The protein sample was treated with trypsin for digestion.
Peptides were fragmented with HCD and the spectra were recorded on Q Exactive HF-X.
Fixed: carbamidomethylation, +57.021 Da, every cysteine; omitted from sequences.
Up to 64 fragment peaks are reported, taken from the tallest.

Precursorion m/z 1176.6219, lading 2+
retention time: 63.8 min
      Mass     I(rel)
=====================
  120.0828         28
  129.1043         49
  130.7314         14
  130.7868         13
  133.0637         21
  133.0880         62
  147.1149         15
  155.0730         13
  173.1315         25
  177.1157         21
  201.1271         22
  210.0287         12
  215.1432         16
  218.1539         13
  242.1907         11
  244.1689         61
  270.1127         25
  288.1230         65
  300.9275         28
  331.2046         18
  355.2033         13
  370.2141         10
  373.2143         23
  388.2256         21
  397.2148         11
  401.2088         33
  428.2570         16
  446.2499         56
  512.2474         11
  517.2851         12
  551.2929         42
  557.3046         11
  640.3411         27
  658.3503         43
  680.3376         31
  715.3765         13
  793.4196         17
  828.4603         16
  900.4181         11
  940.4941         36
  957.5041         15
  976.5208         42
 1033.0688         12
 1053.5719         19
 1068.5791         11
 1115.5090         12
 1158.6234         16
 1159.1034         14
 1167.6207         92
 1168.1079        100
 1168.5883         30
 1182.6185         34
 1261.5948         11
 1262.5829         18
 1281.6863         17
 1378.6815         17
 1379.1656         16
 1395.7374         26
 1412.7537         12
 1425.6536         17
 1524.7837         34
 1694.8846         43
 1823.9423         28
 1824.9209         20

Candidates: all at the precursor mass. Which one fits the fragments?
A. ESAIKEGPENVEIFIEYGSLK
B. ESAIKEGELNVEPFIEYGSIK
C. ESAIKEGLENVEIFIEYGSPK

C
b and y ions matched in the spectrum: 8 for A, 13 for B and 22 for C.

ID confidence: very high
Peaks accounted for: 120.08 is F immonium, 129.10 is y1-H2O, 147.11 is y1, 242.19 is internal IK, 244.17 is y2, 270.11 is b3-H2O, 288.12 is b3, 331.20 is y3, 370.21 is y4-H2O, 373.21 is a4, 388.23 is y4, 401.21 is b4, 428.26 is internal IKEG, 551.29 is y5, 640.34 is b6-H2O, 658.35 is b6, 680.34 is y6, 715.38 is b7, 793.42 is y7, 828.46 is b8, 940.49 is y8, 957.50 is b9, 976.52 is y17 2+, 1033.07 is y18 2+, 1053.57 is y9, 1068.58 is y19 2+, 1167.62 is p-H2O 2+, 1168.11 is p-NH3 2+, 1182.62 is y10, 1281.69 is y11, 1395.74 is y12, 1412.75 is b13, 1524.78 is y13, 1694.88 is y15, 1823.94 is y16